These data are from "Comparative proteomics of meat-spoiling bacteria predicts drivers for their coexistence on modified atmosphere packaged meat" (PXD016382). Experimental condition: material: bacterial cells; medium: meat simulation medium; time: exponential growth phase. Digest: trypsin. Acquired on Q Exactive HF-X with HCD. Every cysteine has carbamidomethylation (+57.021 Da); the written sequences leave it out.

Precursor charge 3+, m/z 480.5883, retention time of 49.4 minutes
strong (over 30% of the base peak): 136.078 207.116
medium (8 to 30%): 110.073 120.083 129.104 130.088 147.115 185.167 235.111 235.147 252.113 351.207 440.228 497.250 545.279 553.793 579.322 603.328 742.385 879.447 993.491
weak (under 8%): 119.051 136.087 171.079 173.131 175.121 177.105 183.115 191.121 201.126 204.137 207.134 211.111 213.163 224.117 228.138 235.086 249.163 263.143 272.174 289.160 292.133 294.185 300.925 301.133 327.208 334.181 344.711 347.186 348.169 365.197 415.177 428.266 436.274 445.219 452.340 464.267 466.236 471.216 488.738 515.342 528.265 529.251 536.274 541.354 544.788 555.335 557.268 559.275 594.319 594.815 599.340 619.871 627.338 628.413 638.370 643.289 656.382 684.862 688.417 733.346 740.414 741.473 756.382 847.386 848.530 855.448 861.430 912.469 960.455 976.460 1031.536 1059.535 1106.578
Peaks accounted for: y1 +K = 147.115, y2 +F = 294.185, y3 +G = 351.207, y4 +D = 466.236, y5 +L = 579.322, y6 +Y = 742.385, y7 +H = 879.447, y7^2+ = 440.228, y8 +N = 993.491, y8^2+ = 497.250, y9 +L = 1106.578, y9^2+ = 553.793, y10^2+ +V = 603.328, y11^2+ +Y = 684.862, b2 +AY = 235.111, b3 +V = 334.181, b7 = 861.430, b9^2+ +LD = 545.279, y1-H2O = 129.104, y1-NH3 = 130.088, y8-NH3 = 976.460, y8-NH3^2+ = 488.738, y9-H2O^2+ = 544.788, y10-H2O^2+ = 594.319, y10-NH3^2+ = 594.815, b9-H2O^2+ = 536.274, a2 = 207.116, internal VL-CO = 185.167, internal VL = 213.163, internal NH-CO = 224.117, internal LN = 228.138, internal YV-CO = 235.147, internal NH = 252.113, internal YV = 263.143, internal HY = 301.133, internal VLN = 327.208, internal LNH = 365.197, internal NHY = 415.177, internal VLNH = 464.267, internal LNHY = 528.265, internal HYLD = 529.251, imm(H) = 110.073, imm(F) = 120.083, imm(Y) = 136.078
Candidates:
  AYVLNHYLDGFK (99%)
Modified residues: none | Chemical formula: C69H98N16O18 | Monoisotopic mass: 1438.7245 Da | Matched intensity: 85% | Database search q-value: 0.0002 | Stretches of unproven order: none